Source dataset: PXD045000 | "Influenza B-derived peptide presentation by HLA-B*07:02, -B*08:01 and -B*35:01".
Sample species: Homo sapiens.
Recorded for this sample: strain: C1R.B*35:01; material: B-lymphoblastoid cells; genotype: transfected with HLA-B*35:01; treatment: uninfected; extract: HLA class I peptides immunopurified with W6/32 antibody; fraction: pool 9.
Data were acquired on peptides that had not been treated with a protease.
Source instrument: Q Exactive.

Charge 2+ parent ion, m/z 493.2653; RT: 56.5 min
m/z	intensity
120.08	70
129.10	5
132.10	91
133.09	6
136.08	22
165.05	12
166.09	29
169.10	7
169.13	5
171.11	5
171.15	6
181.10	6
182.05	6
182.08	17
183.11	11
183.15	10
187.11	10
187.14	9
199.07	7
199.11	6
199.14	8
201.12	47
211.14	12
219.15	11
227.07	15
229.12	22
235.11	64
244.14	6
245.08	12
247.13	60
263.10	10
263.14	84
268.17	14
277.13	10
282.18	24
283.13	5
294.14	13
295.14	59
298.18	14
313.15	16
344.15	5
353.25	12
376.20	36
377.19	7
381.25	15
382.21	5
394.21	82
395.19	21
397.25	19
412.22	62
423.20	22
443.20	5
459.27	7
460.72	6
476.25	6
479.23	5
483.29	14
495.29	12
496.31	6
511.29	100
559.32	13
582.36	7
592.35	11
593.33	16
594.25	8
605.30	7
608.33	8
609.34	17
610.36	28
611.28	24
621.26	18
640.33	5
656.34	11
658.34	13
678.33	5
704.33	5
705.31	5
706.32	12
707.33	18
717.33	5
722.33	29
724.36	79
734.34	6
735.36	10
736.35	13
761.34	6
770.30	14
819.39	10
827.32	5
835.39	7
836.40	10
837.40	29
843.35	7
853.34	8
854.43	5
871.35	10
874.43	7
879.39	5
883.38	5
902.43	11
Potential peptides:
1) NPTVVVEDL	99%
Molecular formula: C43H72N10O16
Calculated mass: 984.5128 Da
Cleavages seen: 6 of 8
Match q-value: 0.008
Stretches of unproven order: N1-T3
Ion assignments:
132.10  y1
247.13  y2
313.15  b3
412.22  b4
511.29  b5
610.36  b6
854.43  b8
229.12  y2-H2O
295.14  b3-H2O
394.21  b4-H2O
395.19  b4-NH3
592.35  b6-H2O
593.33  b6-NH3
837.40  b8-NH3
483.29  a5
582.36  a6
298.18  int(PTV)
397.25  int(PTVV)
496.31  int(PTVVV)